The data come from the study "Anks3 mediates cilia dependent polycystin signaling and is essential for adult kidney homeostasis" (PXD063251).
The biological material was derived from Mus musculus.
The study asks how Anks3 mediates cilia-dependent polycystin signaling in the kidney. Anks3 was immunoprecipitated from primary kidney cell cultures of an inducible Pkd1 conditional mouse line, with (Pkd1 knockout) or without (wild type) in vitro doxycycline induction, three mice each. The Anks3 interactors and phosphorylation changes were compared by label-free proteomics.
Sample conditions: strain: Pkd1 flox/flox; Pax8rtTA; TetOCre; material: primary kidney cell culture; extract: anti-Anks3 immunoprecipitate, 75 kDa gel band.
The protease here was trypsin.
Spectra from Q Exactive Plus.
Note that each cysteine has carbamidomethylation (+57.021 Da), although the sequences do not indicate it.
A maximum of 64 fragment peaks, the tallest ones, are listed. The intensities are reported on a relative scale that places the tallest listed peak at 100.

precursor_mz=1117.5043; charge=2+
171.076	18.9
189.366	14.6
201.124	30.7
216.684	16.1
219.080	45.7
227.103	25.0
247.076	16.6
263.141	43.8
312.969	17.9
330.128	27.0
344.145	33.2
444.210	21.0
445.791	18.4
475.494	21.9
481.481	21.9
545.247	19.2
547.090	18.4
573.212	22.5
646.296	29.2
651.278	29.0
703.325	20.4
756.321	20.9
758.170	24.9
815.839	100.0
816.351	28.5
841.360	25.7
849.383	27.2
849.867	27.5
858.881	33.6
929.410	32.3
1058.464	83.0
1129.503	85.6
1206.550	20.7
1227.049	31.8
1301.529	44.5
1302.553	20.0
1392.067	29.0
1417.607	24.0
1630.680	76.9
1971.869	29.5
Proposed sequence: AKEDTTGPEEAGDVDDLLDMI
Est. probability: 99%
Formula: C92H148N22O40S
Calculated monoisotopic mass: 2232.9944 Da
Intensity explained: 60%
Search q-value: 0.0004
From protein: X-ray repair cross-complementing protein 5 (Xrcc5, P27641)
Residues: 712-732
Residues the ladder does not order: A1-D4, P8-E9, G12-D13, V14-D16, L17-D19, M20-I21
Peak labels: 815.839 = b16++, 1129.503 = b11, 1058.464 = b10, 1630.680 = b16, 219.080 = DM-CO internal, 1301.529 = b13, 263.141 = y2, 344.145 = DDL internal, 929.410 = b9, 1971.869 = b19, 646.296 = b6, 651.278 = b13++, 330.128 = EEA internal, 227.103 = PE internal, 444.210 = b4, 703.325 = b7, 545.247 = b5, 247.076 = DM internal